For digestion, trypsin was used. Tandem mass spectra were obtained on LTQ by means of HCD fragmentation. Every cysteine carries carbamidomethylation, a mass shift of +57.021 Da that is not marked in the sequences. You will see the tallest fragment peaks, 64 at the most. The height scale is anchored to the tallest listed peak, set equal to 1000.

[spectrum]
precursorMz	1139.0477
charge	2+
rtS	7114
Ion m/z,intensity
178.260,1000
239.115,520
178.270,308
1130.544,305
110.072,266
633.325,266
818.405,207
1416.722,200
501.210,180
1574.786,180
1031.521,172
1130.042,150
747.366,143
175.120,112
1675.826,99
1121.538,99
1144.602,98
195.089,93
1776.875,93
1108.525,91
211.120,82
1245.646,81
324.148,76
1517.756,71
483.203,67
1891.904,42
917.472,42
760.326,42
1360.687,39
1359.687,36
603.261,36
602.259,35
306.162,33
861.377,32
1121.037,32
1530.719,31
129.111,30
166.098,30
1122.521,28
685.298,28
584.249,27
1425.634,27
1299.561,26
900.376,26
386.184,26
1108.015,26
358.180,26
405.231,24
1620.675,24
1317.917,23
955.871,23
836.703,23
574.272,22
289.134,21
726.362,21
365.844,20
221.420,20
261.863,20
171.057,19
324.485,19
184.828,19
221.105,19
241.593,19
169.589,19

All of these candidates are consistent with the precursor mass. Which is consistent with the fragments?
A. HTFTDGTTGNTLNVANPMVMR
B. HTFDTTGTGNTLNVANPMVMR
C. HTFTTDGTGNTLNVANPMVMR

Answer: B

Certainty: 0.99
What each peak is: 175.12 [y1], 306.16 [y2], 405.23 [y3], 633.33 [y5], 747.37 [y6], 818.41 [y7], 917.47 [y8], 1031.52 [y9], 1144.60 [y10], 1245.65 [y11], 1359.69 [y12], 1416.72 [y13], 1517.76 [y14], 1574.79 [y15], 1675.83 [y16], 1776.88 [y17], 1891.90 [y18], 239.12 [b2], 386.18 [b3], 501.21 [b4], 602.26 [b5], 760.33 [b7], 861.38 [b8], 1530.72 [b15], 289.13 [y2-NH3], 221.11 [b2-H2O], 483.20 [b4-H2O], 584.25 [b5-H2O], 685.30 [b6-H2O], 900.38 [b9-H2O], 211.12 [a2], 1130.04 [precursor-H2O++], 1130.54 [precursor-NH3++], 110.07 [imm. H], 1360.69 [y12 13C]